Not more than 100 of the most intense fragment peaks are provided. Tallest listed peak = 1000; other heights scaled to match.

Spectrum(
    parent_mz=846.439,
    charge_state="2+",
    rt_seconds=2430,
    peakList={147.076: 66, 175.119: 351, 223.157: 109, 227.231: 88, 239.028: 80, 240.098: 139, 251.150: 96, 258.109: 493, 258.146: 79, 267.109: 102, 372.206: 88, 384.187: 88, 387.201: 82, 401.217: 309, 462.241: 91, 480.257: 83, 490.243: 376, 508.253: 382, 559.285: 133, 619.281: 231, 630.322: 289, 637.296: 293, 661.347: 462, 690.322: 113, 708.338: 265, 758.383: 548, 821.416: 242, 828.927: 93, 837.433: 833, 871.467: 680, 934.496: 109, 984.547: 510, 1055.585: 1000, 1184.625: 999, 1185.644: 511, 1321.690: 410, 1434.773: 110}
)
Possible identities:
  EQLHEALIQAGTPER | 99%
Modifications: none
Molecular formula: C72H118N22O25
Monoisotopic mass: 1690.8638 Da
Bonds covered: 11 of 14
Observed mass: 1690.863 Da
Order not shown by the fragments: E1-Q2, G11-T12, P13-E14
Peak assignments: 175.119 y1, 223.157 internal-LH-CO, 240.098 b2-H2O, 251.150 internal-LH, 258.109 b2, 267.109 internal-HE, 384.187 y3-NH3, 401.217 y3, 480.257 a4, 490.243 b4-H2O, 508.253 b4, 559.285 y5, 619.281 b5-H2O, 630.322 y6, 637.296 b5, 661.347 y12++, 690.322 b6-H2O, 708.338 b6, 758.383 y7, 821.416 b7, 837.433 p-H2O++, 871.467 y8, 934.496 b8, 984.547 y9, 1055.585 y10, 1184.625 y11, 1321.690 y12, 1434.773 y13

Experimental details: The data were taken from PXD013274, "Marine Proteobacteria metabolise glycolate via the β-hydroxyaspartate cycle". Species sampled: Paracoccus denitrificans PD1222. The sample: strain: PD1222; material: cells; time: mid-exponential phase; extract: SDS lysate, tryptic peptides (SP3). The peptides result from digestion with trypsin. The instrument was Q Exactive.